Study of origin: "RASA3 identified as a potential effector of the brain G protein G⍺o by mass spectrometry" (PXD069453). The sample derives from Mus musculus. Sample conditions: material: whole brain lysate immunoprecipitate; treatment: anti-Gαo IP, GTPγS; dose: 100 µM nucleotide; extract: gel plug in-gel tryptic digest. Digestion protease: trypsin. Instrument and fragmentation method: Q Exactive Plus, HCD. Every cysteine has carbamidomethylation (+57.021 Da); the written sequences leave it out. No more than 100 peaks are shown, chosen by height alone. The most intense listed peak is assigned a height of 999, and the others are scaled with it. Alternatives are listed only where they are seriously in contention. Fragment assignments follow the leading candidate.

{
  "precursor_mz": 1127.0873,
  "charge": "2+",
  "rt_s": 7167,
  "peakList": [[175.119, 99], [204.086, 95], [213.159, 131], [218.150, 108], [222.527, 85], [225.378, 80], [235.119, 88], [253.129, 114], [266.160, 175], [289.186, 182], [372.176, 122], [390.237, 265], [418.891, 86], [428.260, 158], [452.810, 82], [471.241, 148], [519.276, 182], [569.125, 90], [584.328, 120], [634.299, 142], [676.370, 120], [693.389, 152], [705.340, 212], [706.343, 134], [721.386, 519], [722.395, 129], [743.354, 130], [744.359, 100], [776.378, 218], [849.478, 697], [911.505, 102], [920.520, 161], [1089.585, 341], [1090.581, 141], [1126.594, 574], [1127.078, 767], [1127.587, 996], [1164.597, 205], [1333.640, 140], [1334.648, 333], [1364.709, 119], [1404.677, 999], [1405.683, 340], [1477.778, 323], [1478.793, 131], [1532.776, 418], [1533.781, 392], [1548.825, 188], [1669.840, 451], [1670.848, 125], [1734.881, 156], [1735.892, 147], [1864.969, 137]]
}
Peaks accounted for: {"218.150": "y2 +AK", "289.186": "y3 +A", "390.237": "y4 +T", "519.276": "y5 +E", "634.299": "y6 +D", "705.340": "y7 +A", "776.378": "y8 +A", "1089.585": "y11 +SLL", "1333.640": "y13 +ED", "1404.677": "y14 +A", "1532.776": "y15 +K", "1669.840": "y16 +H", "213.159": "b2 +VL", "471.241": "b4 +EE", "584.328": "b5 +L", "721.386": "b6 +H", "849.478": "b7 +K", "920.520": "b8 +A", "1164.597": "b10 +ED", "1364.709": "b12 +SL", "1477.778": "b13 +L", "1548.825": "b14 +A", "1734.881": "b16 +AD", "693.389": "a6", "1127.078": "precursor^2", "266.160": "internal HK", "372.176": "internal LEE", "706.343": "y7 M+1", "722.395": "b6 M+1", "1090.581": "y11 M+1", "1127.587": "precursor^2 M+1", "1405.683": "y14 M+1", "1478.793": "b13 M+1", "1533.781": "y15 M+1", "1670.848": "y16 M+1", "1735.892": "b16 M+1"}
Match: VLEELHKAEDSLLAADETAAK
Reliability: 99%
Mods: none | Elemental formula: C97H161N25O36 | Monoisotopic mass: 2252.1536 Da | Error: +2.9 ppm | Intensity explained: 80% | Bond coverage: 15 of 20 | Source protein: Tropomyosin 1, alpha (Tpm1, F8WID5) | Taxon: Mus musculus